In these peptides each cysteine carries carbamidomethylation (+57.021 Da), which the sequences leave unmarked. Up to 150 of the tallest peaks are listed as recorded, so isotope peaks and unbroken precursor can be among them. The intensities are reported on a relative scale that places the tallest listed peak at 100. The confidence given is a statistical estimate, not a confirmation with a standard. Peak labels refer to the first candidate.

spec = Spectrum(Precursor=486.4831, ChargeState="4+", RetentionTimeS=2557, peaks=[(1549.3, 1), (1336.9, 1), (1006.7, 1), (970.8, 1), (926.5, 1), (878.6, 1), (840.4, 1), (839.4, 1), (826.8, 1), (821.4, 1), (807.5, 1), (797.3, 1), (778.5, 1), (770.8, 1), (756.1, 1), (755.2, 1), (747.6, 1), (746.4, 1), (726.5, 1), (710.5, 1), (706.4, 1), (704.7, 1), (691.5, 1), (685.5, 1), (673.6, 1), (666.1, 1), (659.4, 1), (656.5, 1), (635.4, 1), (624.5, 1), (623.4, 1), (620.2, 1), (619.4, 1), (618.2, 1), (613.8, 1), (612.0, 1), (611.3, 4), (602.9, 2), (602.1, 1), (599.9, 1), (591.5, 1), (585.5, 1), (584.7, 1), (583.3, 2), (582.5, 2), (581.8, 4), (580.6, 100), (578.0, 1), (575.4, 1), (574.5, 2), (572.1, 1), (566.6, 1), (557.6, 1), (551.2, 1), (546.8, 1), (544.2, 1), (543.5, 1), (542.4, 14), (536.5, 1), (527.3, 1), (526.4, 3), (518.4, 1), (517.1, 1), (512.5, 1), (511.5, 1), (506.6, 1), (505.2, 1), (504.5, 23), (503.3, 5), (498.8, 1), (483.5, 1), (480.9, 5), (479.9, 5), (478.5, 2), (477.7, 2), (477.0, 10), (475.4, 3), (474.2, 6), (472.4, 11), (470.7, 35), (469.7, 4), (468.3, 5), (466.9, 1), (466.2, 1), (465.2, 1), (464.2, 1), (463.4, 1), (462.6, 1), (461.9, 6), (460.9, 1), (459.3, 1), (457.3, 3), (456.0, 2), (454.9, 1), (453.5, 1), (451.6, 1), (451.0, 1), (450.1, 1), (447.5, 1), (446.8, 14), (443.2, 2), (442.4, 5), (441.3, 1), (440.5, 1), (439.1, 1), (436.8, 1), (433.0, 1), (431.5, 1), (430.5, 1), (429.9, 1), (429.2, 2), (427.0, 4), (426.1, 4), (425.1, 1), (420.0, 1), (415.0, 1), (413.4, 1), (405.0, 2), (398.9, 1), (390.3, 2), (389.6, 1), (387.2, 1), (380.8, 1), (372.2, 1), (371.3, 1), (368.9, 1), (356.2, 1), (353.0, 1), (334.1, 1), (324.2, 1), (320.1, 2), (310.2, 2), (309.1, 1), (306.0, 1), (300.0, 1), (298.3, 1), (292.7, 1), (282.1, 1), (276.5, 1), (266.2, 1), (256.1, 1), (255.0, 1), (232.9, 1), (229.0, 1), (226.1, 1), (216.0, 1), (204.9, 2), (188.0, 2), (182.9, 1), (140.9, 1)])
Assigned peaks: y7²⁺ at 446.8, y8²⁺ +I at 503.3, y10³⁺ +RY at 442.4, y11³⁺ +D at 480.9, y12³⁺ +A at 504.5, y13³⁺ +L at 542.4, y14³⁺ +D at 580.6, b2 +GM[Oxidation] at 204.9, b3 +D at 320.1, b8²⁺ at 469.7, b9²⁺ +I at 526.4, b10²⁺ +N at 583.3
Likeliest peptide: GM[Oxidation]DLADRYINSECVKR 0.99
Theoretical neutral mass: 1941.9037 Da
Precursor mass error: -0.2 ppm
Backbone bonds with an ion: 8 of 15
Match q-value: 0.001
Measured neutral mass: 1941.903 Da

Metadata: The sample analysed here came from Arabidopsis thaliana. Recorded for this sample: material: leaf; time: 6 weeks after germination; medium: soil, short-day; extract: Strep-Tactin XT affinity pull-down eluate. Proteins were proteolysed with trypsin. The measurements used Q Exactive HF as the mass spectrometer and CID for fragmentation. Fragment m/z values are accurate only to about 0.5.